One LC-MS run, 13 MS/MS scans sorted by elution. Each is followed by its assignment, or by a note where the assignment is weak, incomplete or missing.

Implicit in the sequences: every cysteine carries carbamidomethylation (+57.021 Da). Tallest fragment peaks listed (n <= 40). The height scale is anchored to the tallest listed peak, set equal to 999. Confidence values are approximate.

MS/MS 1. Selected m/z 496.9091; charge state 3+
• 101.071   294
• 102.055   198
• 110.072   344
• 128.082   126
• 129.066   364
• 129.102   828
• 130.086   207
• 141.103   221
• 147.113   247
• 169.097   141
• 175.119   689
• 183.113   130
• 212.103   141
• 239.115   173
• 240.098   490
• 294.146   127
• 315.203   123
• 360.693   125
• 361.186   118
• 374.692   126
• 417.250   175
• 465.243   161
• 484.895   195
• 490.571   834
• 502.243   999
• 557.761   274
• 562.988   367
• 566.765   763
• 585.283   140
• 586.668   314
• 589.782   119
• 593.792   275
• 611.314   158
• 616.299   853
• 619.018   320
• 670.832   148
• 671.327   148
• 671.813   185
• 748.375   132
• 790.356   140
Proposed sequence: QQVEGRDEEIER selected as M+1
Conf.: 0.99
Formula: C59H98N20O25
Matched intensity: 52%
Bonds covered: 6 of 11
Order not fixed by the main ion series: G5-R6, D7-E9, I10-E11
Ions assigned: 101.07 [a1], 102.06 [Imm-E], 175.12 [y1], 239.12 [b2-H2O], 240.10 [b2-NH3], 417.25 [y3], 490.57 [precursor-H2O+++], 502.24 [y8++], 557.76 [y9-H2O++], 566.77 [y9++], 616.30 [y10++], 671.33 [y11-H2O++], 671.81 [y11-NH3++], 790.36 [y6]

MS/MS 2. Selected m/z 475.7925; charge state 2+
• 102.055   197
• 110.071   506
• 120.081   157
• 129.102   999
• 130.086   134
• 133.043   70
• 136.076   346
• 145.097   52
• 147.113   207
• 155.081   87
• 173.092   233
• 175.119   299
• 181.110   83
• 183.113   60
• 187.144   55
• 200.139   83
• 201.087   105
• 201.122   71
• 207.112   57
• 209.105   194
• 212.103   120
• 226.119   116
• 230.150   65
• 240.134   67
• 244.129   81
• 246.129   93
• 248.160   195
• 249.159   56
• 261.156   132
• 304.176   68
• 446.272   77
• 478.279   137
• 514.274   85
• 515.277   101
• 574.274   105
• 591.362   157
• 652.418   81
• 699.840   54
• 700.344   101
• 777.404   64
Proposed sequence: HALGVIVNK
Conf.: 0.99
Formula: C43H75N13O11
Precursor mass error: -0.5 ppm
Matched intensity: 45%
Bonds covered: 5 of 8
Order not fixed by the main ion series: H1-A2, L3-V5
Ions assigned: 110.07 [Imm-H], 129.10 [y1-H2O], 130.09 [y1-NH3], 147.11 [y1], 181.11 [a2], 209.11 [b2], 244.13 [y2-NH3], 261.16 [y2], 304.18 [b3-H2O], 478.28 [b5], 591.36 [b6]

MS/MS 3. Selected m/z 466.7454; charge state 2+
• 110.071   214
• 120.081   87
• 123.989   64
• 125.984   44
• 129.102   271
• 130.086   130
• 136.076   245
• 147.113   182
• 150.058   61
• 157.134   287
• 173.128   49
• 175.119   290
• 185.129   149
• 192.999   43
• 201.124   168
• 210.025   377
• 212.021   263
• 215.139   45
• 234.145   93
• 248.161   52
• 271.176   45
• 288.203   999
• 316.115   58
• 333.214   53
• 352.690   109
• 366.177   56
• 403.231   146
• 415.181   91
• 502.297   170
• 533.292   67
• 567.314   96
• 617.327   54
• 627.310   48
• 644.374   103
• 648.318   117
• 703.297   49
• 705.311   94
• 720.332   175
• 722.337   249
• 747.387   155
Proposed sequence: DLHGYSLK
Conf.: 0.60
Ions assigned: 110.07 [Imm-H], 129.10 [y1-H2O], 130.09 [y1-NH3], 136.08 [Imm-Y], 147.11 [y1], 201.12 [a2], 352.69 [y6++], 366.18 [b3], 567.31 [y5]

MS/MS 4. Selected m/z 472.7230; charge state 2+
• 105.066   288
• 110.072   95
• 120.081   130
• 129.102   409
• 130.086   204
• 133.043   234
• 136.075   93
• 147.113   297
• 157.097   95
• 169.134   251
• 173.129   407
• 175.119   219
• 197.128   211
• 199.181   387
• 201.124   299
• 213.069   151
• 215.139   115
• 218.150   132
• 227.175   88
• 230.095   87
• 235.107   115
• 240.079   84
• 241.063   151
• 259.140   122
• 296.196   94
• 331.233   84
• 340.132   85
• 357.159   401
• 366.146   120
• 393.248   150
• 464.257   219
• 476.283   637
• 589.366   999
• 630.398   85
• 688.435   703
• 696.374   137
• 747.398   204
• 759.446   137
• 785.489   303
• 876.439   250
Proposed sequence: SCSFMLAK selected as M+1
Conf.: 0.80
Ions assigned: 120.08 [Imm-F], 129.10 [y1-H2O], 130.09 [y1-NH3], 133.04 [Imm-C(cam)], 147.11 [y1], 201.12 [y2-NH3], 218.15 [y2], 331.23 [y3], 696.37 [y6]

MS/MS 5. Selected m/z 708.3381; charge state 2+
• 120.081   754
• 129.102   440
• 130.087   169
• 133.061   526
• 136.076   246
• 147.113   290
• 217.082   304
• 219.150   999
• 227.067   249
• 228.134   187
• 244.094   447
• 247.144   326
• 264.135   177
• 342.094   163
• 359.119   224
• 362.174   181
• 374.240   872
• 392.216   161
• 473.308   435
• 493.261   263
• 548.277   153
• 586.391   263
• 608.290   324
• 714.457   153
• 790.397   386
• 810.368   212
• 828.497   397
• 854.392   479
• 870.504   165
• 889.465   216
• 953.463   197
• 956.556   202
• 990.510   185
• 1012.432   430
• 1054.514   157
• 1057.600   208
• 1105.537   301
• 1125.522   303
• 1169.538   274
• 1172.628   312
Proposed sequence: unassigned

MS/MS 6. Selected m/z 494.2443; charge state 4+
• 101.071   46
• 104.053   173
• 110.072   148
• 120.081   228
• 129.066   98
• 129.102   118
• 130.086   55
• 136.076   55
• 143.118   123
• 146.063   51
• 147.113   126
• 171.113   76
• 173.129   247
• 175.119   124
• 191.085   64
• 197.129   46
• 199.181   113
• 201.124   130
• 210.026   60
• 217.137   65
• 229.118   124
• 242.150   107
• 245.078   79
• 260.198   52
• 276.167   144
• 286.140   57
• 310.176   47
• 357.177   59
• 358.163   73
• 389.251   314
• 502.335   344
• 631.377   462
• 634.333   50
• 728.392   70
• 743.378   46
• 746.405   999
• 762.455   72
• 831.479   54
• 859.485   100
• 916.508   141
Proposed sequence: MSIFGHSMGGHGALVCALK selected as M+1
Conf.: 0.60
Ions assigned: 104.05 [Imm-M], 110.07 [Imm-H], 120.08 [Imm-F], 129.10 [y1-H2O], 130.09 [y1-NH3], 147.11 [y1], 191.09 [a2], 260.20 [y2], 831.48 [y8]

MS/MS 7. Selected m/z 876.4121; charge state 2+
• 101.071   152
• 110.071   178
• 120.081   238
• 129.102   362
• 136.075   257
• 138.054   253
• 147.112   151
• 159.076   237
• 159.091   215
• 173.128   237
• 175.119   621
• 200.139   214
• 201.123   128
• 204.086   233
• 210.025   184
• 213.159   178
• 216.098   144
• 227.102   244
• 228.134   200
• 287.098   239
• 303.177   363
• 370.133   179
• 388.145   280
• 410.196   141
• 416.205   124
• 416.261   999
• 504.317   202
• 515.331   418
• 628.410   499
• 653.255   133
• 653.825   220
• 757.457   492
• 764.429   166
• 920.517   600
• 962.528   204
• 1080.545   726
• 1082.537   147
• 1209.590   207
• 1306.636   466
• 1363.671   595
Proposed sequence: TGGGDGPECYELVLQR selected as M+1
Conf.: 0.99
Formula: C73H115N21O27S
Matched intensity: 70%
Bonds covered: 13 of 15
Order not fixed by the main ion series: T1-G2, G4-D5
Ions assigned: 101.07 [Imm-Q], 136.08 [Imm-Y], 159.08 [b2], 175.12 [y1], 213.16 [internal-LV], 216.10 [b3], 227.10 [internal-PE], 287.10 [internal-GGGD], 303.18 [y2], 370.13 [b5-H2O], 388.15 [b5], 416.26 [y3], 515.33 [y4], 628.41 [y5], 653.26 [b8-H2O], 653.83 [y10++], 757.46 [y6], 920.52 [y7], 1080.55 [y8], 1209.59 [y9], 1306.64 [y10], 1363.67 [y11]

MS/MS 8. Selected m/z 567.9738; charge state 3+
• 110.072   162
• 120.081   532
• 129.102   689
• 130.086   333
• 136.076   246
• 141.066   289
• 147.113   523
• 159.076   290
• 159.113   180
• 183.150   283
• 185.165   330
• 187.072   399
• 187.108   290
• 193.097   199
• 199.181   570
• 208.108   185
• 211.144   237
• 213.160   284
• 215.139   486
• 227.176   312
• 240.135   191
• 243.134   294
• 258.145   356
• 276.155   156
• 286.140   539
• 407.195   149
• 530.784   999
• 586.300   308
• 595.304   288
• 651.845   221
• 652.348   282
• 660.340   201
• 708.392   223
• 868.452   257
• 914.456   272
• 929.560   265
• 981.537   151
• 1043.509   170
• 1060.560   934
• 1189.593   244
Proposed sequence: ADVLIEPFRPGVMEK selected as M+1
Conf.: 0.99
Formula: C77H125N19O22S
Matched intensity: 75%
Bonds covered: 9 of 14
Order not fixed by the main ion series: A1-D2, P7-R9, P10-V12
Ions assigned: 120.08 [Imm-F], 129.10 [y1-H2O], 130.09 [y1-NH3], 147.11 [y1], 159.08 [a2], 185.17 [internal-VL-CO], 187.07 [b2], 199.18 [internal-LI-CO], 213.16 [internal-VL], 215.14 [internal-IE-CO], 227.18 [internal-LI], 243.13 [internal-IE], 258.15 [a3], 276.16 [y2], 286.14 [b3], 407.20 [y3], 530.78 [y9++], 586.30 [y10-H2O++], 595.30 [y10++], 651.85 [y11++], 652.35 [y11++ isotope], 660.34 [y6], 708.39 [y12++], 1060.56 [y9], 1189.59 [y10]

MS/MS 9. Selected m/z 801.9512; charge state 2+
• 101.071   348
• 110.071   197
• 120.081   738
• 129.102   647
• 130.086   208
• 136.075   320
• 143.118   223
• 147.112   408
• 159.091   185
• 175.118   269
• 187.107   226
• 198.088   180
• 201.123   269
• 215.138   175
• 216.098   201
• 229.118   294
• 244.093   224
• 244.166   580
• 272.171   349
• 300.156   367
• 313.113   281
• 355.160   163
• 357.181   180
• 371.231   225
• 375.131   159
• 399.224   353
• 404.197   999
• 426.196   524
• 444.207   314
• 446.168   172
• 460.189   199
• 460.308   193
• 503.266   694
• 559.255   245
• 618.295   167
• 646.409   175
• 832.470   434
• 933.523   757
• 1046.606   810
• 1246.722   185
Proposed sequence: unassigned

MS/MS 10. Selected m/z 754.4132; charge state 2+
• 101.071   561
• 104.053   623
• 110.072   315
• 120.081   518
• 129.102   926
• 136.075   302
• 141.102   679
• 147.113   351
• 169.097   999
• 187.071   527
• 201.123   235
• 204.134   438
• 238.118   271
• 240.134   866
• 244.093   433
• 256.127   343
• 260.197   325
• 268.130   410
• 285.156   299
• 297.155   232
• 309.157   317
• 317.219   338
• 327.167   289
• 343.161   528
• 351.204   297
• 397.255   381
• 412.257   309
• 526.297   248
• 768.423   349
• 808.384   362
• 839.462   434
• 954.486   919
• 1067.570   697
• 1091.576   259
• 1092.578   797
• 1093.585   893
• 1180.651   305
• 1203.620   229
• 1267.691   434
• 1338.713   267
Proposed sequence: APASLLDALEEHLK selected as M+1
Conf.: 0.99
Formula: C67H111N17O22
Matched intensity: 57%
Bonds covered: 11 of 13
Order not fixed by the main ion series: A1-P2, L9-E10
Ions assigned: 110.07 [Imm-H], 129.10 [y1-H2O], 141.10 [a2], 147.11 [y1], 169.10 [b2], 187.07 [internal-DA], 201.12 [internal-SL], 238.12 [internal-PAS-H2O], 240.13 [b3], 256.13 [internal-PAS], 260.20 [y2], 309.16 [b4-H2O], 327.17 [b4], 397.26 [y3], 526.30 [y4], 768.42 [y6], 839.46 [y7], 954.49 [y8], 1067.57 [y9], 1180.65 [y10], 1267.69 [y11], 1338.71 [y12]

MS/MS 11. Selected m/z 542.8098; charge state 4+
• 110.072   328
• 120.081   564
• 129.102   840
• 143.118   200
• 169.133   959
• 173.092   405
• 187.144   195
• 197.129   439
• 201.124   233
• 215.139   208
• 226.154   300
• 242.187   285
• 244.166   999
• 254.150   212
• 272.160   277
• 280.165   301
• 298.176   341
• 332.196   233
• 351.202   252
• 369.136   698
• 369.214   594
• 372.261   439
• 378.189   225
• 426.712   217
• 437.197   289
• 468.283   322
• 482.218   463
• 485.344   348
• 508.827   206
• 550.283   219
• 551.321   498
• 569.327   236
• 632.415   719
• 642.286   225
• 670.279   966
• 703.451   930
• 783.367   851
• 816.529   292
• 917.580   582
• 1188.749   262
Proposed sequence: ACHLMGLPVTAVTLAFLKPK selected as M+1
Conf.: 0.99
Formula: C100H167N25O24S2
Matched intensity: 89%
Bonds covered: 13 of 19
Order not fixed by the main ion series: A1-H3, M5-G6, P8-V9, T10-A11, P19-K20
Ions assigned: 110.07 [Imm-H], 120.08 [Imm-F], 129.10 [y1-H2O], 169.13 [internal-PV-CO], 173.09 [internal-TA], 187.14 [internal-TL-CO], 197.13 [internal-PV], 201.12 [internal-VT], 215.14 [internal-TL], 226.15 [y2-H2O], 242.19 [internal-LK], 244.17 [y2], 254.15 [internal-VTA-H2O], 272.16 [internal-VTA], 280.17 [internal-PVT-H2O], 298.18 [internal-PVT], 332.20 [internal-LAF], 369.14 [b3], 369.21 [internal-PVTA], 372.26 [y3], 468.28 [internal-PVTAV], 482.22 [b4], 485.34 [y4], 508.83 [y9++], 569.33 [internal-PVTAVT], 632.42 [y5], 642.29 [a6], 670.28 [b6], 703.45 [y6], 783.37 [b7], 816.53 [y7], 917.58 [y8], 1188.75 [y11]

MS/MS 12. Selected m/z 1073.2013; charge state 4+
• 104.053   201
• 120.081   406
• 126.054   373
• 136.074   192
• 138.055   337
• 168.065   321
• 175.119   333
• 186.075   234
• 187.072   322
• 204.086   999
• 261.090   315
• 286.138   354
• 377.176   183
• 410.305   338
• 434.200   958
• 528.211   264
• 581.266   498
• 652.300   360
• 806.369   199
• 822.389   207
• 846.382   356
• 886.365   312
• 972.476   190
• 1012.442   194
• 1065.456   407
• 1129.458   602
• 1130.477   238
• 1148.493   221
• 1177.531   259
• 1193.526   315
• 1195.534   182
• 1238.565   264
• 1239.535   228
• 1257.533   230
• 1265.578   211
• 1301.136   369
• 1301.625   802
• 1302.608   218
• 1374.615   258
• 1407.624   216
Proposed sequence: EGVMEFLLMNHPLDCPICDQGGECDLQDQSM[+15.9949]AFGSDR selected as M+2
Conf.: 0.70
Close rivals: EGVMEFLLMN[+0.9840]HPLDCPICDQGGECDLQDQSM[+15.9949]AFGSDR selected as M+1 (prob. 0.15)
A deamidated peptide is hard to tell from a heavier isotope of the unmodified one.
Ions assigned under the best match: 104.05 [Imm-M], 120.08 [Imm-F], 175.12 [y1], 187.07 [b2], 261.09 [internal-ME], 286.14 [b3], 377.18 [y3], 434.20 [y4], 528.21 [b5-H2O], 581.27 [y5], 652.30 [y6], 806.37 [b7], 886.37 [y8], 1065.46 [y10-CH4SO], 1129.46 [y10], 1257.53 [y11], 1301.63 [b11]

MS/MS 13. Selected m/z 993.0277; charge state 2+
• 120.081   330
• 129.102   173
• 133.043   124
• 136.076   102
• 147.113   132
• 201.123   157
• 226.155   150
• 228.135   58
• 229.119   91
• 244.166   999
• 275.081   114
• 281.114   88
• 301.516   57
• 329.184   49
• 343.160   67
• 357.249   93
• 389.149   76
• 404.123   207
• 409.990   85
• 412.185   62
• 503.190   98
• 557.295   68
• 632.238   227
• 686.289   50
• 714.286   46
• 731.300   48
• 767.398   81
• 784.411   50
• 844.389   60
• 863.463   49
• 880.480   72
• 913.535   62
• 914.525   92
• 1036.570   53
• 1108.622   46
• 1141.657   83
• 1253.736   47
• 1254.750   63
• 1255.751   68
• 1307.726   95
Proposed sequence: DICNEVLNLLDNTLIPK selected as M+1
Conf.: 0.95
Formula: C86H146N22O29S
Matched intensity: 69%
Bonds covered: 10 of 16
Order not fixed by the main ion series: D1-I2, N8-L9, L10-L14
Ions assigned: 129.10 [y1-H2O], 133.04 [Imm-C(cam)], 147.11 [y1], 201.12 [a2], 226.16 [y2-H2O], 228.14 [internal-LN], 229.12 [b2], 244.17 [y2], 275.08 [internal-CN], 329.18 [internal-NTL], 343.16 [internal-NEV], 357.25 [y3], 389.15 [b3], 404.12 [internal-CNE], 503.19 [b4], 632.24 [b5], 714.29 [b6-NH3], 731.30 [b6], 844.39 [b7], 913.54 [y8], 1253.74 [y11], 1254.75 [y11 isotope], 1255.75 [y11 2nd isotope]

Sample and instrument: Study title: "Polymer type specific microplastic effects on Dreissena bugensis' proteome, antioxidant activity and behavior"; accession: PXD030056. Species of origin: Dreissena rostriformis bugensis. The digesting enzyme was trypsin. The experiment used Q Exactive HF-X as its mass spectrometer.